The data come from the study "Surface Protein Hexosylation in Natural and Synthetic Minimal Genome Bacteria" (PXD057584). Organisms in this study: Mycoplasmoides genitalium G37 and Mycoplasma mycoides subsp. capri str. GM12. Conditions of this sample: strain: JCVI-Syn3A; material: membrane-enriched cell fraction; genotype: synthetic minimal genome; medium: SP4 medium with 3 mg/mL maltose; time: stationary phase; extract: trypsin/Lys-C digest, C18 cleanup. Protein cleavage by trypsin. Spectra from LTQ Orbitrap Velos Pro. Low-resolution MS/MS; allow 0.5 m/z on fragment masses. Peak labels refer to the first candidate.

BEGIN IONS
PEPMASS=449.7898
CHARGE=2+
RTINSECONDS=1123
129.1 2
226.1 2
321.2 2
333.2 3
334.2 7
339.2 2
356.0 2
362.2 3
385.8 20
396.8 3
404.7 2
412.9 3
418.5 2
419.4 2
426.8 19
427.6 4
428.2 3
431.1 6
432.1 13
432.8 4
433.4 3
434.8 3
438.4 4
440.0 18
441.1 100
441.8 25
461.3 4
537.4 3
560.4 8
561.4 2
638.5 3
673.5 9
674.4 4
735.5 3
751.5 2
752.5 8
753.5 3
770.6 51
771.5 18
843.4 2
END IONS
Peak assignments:
m/z 362.2: y3
m/z 461.3: y4
m/z 560.4: y5
m/z 673.5: y6
m/z 770.6: y7
m/z 385.8: y7^2+
m/z 226.1: b2
m/z 339.2: b3
m/z 438.4: b4
m/z 537.4: b5
m/z 638.5: b6
m/z 129.1: y1-H2O
m/z 321.2: b3-H2O
m/z 735.5: b7-NH3
m/z 441.1: precursor-H2O^2+
m/z 561.4: y5 isotope
m/z 674.4: y6 isotope
m/z 771.5: y7 isotope
Likeliest peptide: KPIVVTNK
Match confidence: 0.99
Calculated mass: 897.5648 Da
Precursor error: +0.3 ppm
Matched intensity: 64%
Bond coverage: 6 of 7
Source protein: DNA topoisomerase 1 (topA, A0AAE2JT16)
Protein positions: 510-517
Precursor neutral mass: 897.565 Da
Cleavage: one end was not made by the enzyme
Order taken from the database: N7-K8